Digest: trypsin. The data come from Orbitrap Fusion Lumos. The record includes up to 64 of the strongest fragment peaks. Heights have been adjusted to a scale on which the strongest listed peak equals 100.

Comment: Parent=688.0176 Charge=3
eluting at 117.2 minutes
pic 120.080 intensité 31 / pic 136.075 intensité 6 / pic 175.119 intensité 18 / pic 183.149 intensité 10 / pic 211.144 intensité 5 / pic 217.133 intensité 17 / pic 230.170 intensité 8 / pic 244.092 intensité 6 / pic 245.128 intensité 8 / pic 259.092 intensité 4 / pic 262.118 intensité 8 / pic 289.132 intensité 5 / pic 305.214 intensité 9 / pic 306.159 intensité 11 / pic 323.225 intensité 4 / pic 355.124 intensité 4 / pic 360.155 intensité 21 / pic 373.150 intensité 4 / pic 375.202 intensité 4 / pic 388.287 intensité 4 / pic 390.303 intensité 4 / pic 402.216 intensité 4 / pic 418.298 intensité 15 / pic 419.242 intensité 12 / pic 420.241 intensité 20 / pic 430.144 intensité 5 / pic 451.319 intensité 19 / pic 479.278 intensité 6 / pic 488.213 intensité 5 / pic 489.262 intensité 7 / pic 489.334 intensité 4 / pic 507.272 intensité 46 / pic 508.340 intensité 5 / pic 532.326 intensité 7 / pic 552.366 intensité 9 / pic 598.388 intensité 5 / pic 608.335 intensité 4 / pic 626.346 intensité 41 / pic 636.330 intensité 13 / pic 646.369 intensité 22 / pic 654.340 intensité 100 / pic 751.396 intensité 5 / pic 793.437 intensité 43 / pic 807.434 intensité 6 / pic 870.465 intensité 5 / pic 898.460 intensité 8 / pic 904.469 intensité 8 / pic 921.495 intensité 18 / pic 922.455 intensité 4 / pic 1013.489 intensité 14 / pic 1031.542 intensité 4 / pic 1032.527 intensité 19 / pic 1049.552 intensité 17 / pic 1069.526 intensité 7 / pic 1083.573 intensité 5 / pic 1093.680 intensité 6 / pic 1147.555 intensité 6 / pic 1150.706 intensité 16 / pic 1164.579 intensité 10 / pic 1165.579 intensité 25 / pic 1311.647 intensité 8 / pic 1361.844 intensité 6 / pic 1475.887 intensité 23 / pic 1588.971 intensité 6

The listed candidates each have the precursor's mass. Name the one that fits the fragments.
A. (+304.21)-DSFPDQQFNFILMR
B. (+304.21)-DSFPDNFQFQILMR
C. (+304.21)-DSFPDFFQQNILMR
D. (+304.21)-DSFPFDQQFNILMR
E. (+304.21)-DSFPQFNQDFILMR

It's D: (+304.21)-DSFPFDQQFNILMR.

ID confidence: almost certain, 99%
Peak labels:
b3 654.340
b2 507.272
y6 793.437
a3 626.346
immonium F 120.080
y5 646.369
int PFD 360.155
b1 420.241
y8-NH3 1032.527
y1 175.119
y7 921.495
int FP-CO 217.133
y8 1049.552
b6 1013.489
b3-H2O 636.330
y3 419.242
y2 306.159
y9 1164.579
intact tag 305.214
y10 1311.647
b5 898.460
int FN 262.118
int FP 245.128
y7-NH3 904.469
b2-H2O 489.262
y4 532.326
y9-NH3 1147.555
a2 479.278
int DQ 244.092
b4 751.396
int PFDQ 488.213
y2-NH3 289.132
a5 870.465
int FNI 375.202
y3-NH3 402.216